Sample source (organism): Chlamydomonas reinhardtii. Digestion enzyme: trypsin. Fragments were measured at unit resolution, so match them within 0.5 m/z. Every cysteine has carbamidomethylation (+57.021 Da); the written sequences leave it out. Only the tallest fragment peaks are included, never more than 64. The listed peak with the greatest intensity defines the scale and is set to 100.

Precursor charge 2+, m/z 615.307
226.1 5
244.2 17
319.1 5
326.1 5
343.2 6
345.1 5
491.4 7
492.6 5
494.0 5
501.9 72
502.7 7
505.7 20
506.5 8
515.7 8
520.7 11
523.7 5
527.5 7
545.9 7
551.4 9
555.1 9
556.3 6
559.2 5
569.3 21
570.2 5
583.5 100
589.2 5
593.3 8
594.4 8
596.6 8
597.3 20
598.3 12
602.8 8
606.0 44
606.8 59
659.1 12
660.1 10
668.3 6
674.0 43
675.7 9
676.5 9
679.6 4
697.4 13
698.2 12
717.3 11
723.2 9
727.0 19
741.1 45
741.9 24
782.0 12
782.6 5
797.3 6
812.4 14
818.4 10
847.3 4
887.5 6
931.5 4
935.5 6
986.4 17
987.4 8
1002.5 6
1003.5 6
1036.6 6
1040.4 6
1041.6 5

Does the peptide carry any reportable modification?
Yes, as follows: acetylation on the N-terminus and oxidation on M1.

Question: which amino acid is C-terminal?
Lysine (K).

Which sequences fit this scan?
[+42.0106]-M[+15.9949]EVDKPEVPK - 0.99

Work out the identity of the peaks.
244.2 = y2 | 343.2 = y3 | 569.3 = y5 | 697.4 = y6 | 812.4 = y7 | 1040.4 = y9 | 520.7 = y9++ | 319.1 = b2 | 887.5 = b7 | 986.4 = b8 | 226.1 = y2-H2O | 606.0 = p-H2O++ | 570.2 = y5 isotope | 987.4 = b8 isotope | 1041.6 = y9 isotope

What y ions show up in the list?
y2, y3, y5, y6, y7 and y9.